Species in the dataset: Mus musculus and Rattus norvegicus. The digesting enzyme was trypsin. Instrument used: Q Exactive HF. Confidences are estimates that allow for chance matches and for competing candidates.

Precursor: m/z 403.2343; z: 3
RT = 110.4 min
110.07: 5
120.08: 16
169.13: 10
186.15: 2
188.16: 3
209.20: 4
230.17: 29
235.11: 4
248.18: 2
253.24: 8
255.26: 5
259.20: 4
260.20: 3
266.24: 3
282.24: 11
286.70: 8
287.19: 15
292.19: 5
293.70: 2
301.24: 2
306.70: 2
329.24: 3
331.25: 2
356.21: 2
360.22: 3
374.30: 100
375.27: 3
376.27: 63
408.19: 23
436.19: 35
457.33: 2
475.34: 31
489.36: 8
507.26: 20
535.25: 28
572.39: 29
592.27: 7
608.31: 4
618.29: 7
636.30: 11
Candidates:
  (tmt)-GC(mmts)VTPVK(tmt) (99%)
PTMs: a TMT 6/10/11-plex tag on the N-terminus, methylthio (MMTS) blocking on C2 and a TMT 6/10/11-plex tag on K7
Chemical formula: C47[13C]8H96N10[15N]2O13S2
Bond coverage: 6 of 6
Order taken from the database: none
Fragment assignments:
m/z 230.17: tag ion
m/z 259.20: a1+
m/z 286.70: y3++
m/z 287.19: b1+
m/z 376.27: y1+
m/z 408.19: a2+
m/z 436.19: b2+
m/z 457.33: y2-H2O+
m/z 475.34: y2+
m/z 507.26: a3+
m/z 535.25: b3+
m/z 572.39: y3+
m/z 608.31: a4+
m/z 618.29: b4-H2O+
m/z 636.30: b4+